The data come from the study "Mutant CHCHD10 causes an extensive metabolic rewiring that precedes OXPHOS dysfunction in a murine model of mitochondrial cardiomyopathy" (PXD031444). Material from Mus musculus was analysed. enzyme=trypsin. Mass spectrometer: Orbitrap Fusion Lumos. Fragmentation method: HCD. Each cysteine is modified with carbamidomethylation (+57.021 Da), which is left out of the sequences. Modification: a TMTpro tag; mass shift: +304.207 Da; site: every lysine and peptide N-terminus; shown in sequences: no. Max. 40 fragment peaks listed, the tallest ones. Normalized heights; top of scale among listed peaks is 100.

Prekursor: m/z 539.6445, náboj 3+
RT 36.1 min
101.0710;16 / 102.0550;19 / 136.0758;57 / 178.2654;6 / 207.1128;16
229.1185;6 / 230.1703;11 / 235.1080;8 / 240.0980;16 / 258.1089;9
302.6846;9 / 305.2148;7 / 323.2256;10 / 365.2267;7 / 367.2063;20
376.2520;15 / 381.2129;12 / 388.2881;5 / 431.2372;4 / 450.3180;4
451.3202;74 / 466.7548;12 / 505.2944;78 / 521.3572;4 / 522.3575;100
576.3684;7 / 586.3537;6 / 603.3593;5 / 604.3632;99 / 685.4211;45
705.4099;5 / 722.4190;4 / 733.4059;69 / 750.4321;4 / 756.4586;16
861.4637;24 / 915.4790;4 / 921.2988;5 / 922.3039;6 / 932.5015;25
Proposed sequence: AEVEQAYAK - very strong, 99%
Elemental formula: C60[13C]14H119N13[15N]4O22
Calculated monoisotopic mass: 1615.9067 Da
Matched intensity: 85%
Backbone bonds with an ion: 8 of 8
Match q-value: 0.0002
Precursor neutral mass: 1615.912 Da
Order not shown by the fragments: none
Peak annotations: 101.0710: Q immonium | 102.0550: E immonium | 136.0758: Y immonium | 207.1128: int(AY-CO) | 229.1185: int(EV) | 235.1080: int(AY) | 240.0980: int(EQ-H2O) | 258.1089: int(EQ) | 305.2148: cleaved tag | 376.2520: b1 | 451.3202: y1 | 505.2944: b2 | 522.3575: y2 | 576.3684: a3 | 586.3537: b3-H2O | 604.3632: b3 | 685.4211: y3 | 705.4099: a4 | 733.4059: b4 | 756.4586: y4 | 861.4637: b5 | 915.4790: b6-NH3 | 932.5015: b6